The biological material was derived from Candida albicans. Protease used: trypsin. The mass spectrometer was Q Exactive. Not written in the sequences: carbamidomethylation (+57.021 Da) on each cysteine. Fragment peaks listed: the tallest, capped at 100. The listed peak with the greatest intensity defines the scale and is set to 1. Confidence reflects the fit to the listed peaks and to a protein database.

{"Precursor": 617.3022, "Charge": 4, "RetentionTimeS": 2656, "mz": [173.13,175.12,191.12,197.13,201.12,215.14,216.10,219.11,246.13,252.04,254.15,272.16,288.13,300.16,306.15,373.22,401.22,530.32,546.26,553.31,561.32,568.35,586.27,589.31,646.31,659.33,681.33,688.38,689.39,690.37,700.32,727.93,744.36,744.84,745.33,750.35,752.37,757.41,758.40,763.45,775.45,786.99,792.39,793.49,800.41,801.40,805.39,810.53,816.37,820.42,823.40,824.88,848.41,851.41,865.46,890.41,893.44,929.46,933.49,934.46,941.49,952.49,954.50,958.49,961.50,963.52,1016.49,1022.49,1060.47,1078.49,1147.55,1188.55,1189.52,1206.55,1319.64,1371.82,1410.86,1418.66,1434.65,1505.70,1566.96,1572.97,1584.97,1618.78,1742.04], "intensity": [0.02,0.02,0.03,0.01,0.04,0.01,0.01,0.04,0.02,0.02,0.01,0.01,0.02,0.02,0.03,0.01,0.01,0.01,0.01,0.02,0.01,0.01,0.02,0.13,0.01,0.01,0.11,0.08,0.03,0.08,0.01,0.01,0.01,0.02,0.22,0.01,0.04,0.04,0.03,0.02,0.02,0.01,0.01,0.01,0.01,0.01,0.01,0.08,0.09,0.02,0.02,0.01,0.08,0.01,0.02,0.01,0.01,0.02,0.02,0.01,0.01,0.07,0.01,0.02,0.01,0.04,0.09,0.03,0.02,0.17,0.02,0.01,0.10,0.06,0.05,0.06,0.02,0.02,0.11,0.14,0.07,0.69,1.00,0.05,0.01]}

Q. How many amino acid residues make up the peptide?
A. Its length is 21 residues.

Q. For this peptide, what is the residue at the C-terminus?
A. That is lysine (K).

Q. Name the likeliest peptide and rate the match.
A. GRVFEVCLADLQGSEDHSYRK
How sure: near certain

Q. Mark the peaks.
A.
* 300.16 = int. LAD
* 553.31 = y4
* 561.32 = a5
* 589.31 = b5
* 688.38 = b6
* 690.37 = y5
* 744.36 = y13-H2O 2+
* 744.84 = y13-NH3 2+
* 805.39 = y6
* 820.42 = a7
* 848.41 = b7
* 933.49 = a8
* 961.50 = b8
* 1060.47 = y9-H2O
* 1078.49 = y9
* 1147.55 = b10
* 1188.55 = y10-H2O
* 1189.52 = y10-NH3
* 1206.55 = y10
* 1319.64 = y11
* 1434.65 = y12
* 1505.70 = y13
* 1618.78 = y14

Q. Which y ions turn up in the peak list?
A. y4, y5, y6, y9, y10, y11, y12, y13 and y14.